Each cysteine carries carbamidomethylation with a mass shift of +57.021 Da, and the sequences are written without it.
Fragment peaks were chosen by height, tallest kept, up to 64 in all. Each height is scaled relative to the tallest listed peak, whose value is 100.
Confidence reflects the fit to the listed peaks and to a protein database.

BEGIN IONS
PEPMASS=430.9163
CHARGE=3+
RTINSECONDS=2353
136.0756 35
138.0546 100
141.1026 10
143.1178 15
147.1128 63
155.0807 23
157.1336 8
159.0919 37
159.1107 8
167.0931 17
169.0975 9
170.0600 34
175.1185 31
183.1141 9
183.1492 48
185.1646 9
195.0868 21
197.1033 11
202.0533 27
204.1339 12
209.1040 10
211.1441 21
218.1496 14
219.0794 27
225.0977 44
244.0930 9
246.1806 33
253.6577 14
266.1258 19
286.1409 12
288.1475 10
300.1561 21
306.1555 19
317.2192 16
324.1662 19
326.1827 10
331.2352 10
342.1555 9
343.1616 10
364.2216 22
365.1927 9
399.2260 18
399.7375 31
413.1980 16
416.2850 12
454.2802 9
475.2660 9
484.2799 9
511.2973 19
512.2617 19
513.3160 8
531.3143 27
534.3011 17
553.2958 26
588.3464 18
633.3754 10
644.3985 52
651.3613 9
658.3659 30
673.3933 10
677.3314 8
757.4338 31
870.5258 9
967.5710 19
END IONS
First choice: VSHPIVFGHAVK
Posterior probability: 0.99
Modifications: none
Formula: C61H95N17O14
Bonds covered: 9 of 11
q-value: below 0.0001
Organism: Cupriavidus metallidurans
Peak annotations: y1 = 147.1128, y3 2+ = 159.1107, b2-H2O = 169.0975, y2 = 246.1806, internal GHA = 266.1258, b3-H2O = 306.1555, y3 = 317.2192, b3 = 324.1662, internal FGH = 342.1555, internal GHAV = 365.1927, y4 = 454.2802, y5 = 511.2973, b5 = 534.3011, b6 = 633.3754, internal PIVFGH = 651.3613, y6 = 658.3659, y7 = 757.4338, y8 = 870.5258, y9 = 967.5710

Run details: Derived from Cupriavidus metallidurans CH34. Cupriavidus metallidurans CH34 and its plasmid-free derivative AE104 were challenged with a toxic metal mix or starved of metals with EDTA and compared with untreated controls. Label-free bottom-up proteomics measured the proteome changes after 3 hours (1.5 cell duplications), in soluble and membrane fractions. Ultrasonication, ultracentrifugation into soluble and membrane fractions, SP3 digestion with trypsin/Lys-C, C18 cleanup; 180 min nanoLC gradient, Orbitrap Exploris 480 with FAIMS, label-free. The digest was prepared with trypsin. MS instrument: Orbitrap Exploris 480 | fragmentation: HCD.